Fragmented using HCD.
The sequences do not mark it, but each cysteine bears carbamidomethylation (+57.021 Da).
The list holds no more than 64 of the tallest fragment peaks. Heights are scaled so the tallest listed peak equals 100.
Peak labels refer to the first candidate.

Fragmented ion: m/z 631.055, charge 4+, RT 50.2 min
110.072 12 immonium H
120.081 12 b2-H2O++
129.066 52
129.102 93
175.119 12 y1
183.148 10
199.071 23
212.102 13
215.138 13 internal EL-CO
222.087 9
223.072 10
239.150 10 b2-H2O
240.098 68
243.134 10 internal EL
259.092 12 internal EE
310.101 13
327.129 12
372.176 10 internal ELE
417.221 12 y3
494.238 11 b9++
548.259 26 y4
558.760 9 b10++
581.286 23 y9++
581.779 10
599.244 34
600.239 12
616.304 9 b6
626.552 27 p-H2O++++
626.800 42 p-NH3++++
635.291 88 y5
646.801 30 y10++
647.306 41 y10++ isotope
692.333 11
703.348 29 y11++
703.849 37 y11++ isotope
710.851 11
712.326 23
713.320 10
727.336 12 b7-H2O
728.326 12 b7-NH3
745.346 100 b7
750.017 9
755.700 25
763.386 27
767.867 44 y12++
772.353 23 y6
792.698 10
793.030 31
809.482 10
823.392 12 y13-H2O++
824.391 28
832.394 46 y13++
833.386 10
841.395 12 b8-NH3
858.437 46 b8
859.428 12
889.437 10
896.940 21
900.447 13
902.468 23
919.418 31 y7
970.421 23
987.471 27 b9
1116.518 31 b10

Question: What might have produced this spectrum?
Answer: {"KQQSGSELEELMNKFHSMNQR": "99%"}

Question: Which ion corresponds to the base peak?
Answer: m/z 745.346 corresponds to b7, i.e. the first 7 residues (KQQSGSE), charge 1+.

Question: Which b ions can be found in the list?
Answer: b6, b7, b8, b9 and b10.